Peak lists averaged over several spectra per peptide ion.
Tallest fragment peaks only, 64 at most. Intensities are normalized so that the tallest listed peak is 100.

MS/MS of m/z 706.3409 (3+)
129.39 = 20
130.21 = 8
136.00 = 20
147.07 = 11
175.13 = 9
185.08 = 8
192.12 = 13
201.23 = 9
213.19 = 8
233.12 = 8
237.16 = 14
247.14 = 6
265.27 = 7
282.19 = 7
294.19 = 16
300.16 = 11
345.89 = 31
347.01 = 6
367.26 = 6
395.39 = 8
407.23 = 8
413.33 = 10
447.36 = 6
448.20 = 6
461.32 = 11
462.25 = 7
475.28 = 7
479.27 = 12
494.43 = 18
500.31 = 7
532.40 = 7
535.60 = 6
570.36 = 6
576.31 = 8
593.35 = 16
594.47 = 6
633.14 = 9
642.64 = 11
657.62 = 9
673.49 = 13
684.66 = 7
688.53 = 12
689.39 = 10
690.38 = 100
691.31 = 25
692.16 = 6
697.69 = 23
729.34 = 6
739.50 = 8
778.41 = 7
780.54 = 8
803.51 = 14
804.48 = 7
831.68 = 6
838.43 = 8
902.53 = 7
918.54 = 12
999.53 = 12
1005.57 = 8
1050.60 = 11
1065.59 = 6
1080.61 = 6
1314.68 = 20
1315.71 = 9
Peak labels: 175.13 y1 +R | 479.27 y4 +SGC(cam) | 593.35 y5 +N | 690.38 y6 +P | 345.89 y6²⁺ | 803.51 y7 +L | 918.54 y8 +D | 1005.57 y9 +S | 265.27 b2 +YT | 999.53 b9 | 500.31 b9²⁺ | 1314.68 b12 +ISD | 461.32 y4-H2O | 494.43 y9-H2O²⁺ | 247.14 b2-H2O | 237.16 a2 | 576.31 y5-NH3 or b5 | 594.47 y5+i | 691.31 y6+i | 804.48 y7+i | 1315.71 b12+i
Interpretation: YTVLVHNGDISDLPNSGC(cam)R
P(correct): 0.99
Calculated mass: 2116.0008 Da; Explained intensity: 47%; Backbone bonds with an ion: 9 of 18; Order taken from the database: Y1-T2, V3-D9, S16-C18

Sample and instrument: The specimen is from Zea mays. The peptide ions were fragmented by HCD. Fragment tolerance: 0.5 m/z.